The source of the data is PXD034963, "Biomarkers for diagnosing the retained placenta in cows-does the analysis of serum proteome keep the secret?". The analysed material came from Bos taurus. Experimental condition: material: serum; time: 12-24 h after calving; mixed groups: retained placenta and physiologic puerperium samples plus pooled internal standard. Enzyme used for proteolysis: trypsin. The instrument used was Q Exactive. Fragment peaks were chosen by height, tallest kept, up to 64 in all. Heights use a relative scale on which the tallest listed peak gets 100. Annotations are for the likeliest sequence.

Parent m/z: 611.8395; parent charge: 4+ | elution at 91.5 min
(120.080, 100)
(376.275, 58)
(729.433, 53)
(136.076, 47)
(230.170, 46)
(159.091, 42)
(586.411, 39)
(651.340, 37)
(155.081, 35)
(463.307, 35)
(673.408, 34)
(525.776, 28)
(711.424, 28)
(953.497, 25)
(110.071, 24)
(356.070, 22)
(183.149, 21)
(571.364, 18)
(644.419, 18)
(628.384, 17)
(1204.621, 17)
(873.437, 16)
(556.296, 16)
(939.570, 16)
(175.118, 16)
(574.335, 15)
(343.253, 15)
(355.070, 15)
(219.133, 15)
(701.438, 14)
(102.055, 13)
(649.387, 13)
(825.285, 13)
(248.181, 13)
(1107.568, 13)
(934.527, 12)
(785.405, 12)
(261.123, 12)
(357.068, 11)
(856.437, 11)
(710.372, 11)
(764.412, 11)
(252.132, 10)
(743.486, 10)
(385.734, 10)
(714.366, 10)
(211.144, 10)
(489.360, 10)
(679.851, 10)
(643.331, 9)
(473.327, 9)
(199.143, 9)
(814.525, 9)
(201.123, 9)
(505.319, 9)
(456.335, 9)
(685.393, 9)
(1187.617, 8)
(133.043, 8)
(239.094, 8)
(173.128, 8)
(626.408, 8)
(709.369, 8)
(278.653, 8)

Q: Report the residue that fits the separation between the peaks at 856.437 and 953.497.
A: A residue mass of 97.053, that of proline (P), matches the observed gap of 97.060.

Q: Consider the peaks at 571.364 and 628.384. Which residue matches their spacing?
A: Between the peaks lies a gap of 57.020, matching glycine (G), for which the residue mass is 57.021.

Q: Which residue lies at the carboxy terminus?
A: R (arginine).

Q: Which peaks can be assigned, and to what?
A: 175.12 = y1; 556.30 = y4; 278.65 = y4(2+); 643.33 = y5; 714.37 = y6; 785.41 = y7; 856.44 = y8; 953.50 = y9; 525.78 = y10(2+); 1107.57 = y11; 1204.62 = y12; 651.34 = y13(2+); 679.85 = y14(2+); 343.25 = b1; 456.34 = b2; 571.36 = b3; 628.38 = b4; 729.43 = b5; 939.57 = b7; 711.42 = b5-H2O; 701.44 = a5; 155.08 = internal GP; 183.15 = internal PL-CO; 211.14 = internal PL; 252.13 = internal GPP; 110.07 = imm(H); 120.08 = imm(F); 230.17 = cleaved tag

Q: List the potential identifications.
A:
* [TMT6plex]-LLN[Deamidated]GTPLFGPPGPPAAASPFHR [near certain]

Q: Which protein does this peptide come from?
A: Inter-alpha-trypsin inhibitor heavy chain H4 (ITIH4, Q3T052), residues 644 to 665.

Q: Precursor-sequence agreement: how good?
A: The deviation from the calculated m/z of 611.8377 is +3.0 ppm.